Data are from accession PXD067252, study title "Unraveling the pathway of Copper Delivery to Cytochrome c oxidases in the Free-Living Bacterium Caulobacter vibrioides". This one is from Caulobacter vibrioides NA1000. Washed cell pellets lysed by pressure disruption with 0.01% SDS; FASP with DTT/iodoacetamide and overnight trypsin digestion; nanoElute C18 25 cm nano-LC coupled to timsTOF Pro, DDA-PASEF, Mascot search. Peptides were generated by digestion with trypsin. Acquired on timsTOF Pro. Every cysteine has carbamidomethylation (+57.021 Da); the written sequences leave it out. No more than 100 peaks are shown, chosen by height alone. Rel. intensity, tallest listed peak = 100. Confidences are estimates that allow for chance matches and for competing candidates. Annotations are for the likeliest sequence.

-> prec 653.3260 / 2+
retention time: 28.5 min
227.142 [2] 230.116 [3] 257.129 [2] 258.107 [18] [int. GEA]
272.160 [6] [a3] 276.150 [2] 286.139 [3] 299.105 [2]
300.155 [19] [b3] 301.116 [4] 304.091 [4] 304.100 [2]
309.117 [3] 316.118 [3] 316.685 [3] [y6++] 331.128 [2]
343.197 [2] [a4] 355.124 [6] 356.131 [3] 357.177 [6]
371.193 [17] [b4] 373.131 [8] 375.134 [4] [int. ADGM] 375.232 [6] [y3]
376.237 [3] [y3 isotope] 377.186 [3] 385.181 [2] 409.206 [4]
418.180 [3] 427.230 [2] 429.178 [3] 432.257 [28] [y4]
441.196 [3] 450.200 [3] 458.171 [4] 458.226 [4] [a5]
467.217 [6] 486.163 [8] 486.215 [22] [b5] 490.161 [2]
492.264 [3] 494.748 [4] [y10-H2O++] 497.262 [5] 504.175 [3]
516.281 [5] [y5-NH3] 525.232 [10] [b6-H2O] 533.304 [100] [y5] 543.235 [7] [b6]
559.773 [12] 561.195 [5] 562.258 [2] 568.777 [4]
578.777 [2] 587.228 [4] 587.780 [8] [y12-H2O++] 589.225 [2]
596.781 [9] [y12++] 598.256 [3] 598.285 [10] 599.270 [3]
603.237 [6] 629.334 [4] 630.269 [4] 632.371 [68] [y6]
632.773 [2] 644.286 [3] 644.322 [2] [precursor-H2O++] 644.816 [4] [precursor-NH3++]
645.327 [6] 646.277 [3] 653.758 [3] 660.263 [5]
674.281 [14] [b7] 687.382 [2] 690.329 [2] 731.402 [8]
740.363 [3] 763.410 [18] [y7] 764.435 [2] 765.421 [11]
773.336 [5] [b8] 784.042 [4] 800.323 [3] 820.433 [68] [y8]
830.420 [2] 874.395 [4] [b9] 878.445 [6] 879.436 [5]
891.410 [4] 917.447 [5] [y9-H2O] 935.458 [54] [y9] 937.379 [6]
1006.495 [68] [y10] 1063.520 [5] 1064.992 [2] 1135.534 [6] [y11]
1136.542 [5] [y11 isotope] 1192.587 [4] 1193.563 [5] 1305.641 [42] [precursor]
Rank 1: LGEADGMVTGVTR
Estimated confidence: 0.99
Modifications: none; Matched intensity: 71%; Organism: Caulobacter vibrioides; Observed mass: 1304.637 Da; Order not shown by the fragments: V11-R13